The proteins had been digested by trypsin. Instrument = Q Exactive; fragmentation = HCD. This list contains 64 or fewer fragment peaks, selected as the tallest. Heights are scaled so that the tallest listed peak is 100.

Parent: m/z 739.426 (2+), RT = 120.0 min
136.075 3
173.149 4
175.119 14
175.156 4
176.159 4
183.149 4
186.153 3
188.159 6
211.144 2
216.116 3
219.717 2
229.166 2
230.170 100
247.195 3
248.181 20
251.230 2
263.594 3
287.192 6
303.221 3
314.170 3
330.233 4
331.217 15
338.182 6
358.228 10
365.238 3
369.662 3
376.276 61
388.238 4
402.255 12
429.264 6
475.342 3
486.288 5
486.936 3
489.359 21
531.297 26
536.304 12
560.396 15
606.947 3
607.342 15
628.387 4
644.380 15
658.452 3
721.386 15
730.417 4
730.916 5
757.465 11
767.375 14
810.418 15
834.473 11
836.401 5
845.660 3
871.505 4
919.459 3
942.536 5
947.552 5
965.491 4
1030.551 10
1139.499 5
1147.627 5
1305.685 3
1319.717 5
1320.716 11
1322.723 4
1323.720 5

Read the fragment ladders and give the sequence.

The precursor at m/z 739.426 with charge 2+ has a neutral mass of 1476.837 Da.

y series read C-terminus first; origin at water plus a proton (19.018):
y1 376.276: +357.258 = K(+229.16)
y2 536.304: +160.028 = C(+57.02)
y3 607.342: +71.038 = A
y4 721.386: +114.044 = N
y5 834.473: +113.087 = L/I
y6 947.552: +113.079 = L/I
y8 1147.627: +200.075 = a gap (could be A + E, in either order)
Subtracting the last y ion from MH+: 330.22 = T with the terminal +229.16

For the b series, read from the N-terminus and start from a proton (1.007):
b1 331.217: +330.210 = T with the terminal +229.16
b2 402.255: +71.038 = A
b3 531.297: +129.042 = E
b4 644.380: +113.083 = L/I
b5 757.465: +113.085 = L/I
b6 871.505: +114.040 = N
b7 942.536: +71.031 = A
Step from the final b ion to the whole peptide (MH+ - H2O): 517.30 = a gap (could be C(+57.02) + K(+229.16), in either order)

Match = (tmt)-TAELLNAC(cam)K(tmt), mass (calc.) = 1476.838 Da. The masses do not tell L from I, so that choice is not read from the ladders.

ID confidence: 99%
Peaks accounted for:
whole tag: 230.170
a1: 303.221
internal-AEL: 314.170
b1: 331.217
y1: 376.276
b2: 402.255
b3: 531.297
y2: 536.304
y3: 607.342
b4: 644.380
y4: 721.386
precursor-H2O^2+: 730.417
precursor-NH3^2+: 730.916
b5: 757.465
y5: 834.473
b6: 871.505
b7: 942.536
y6: 947.552
y8: 1147.627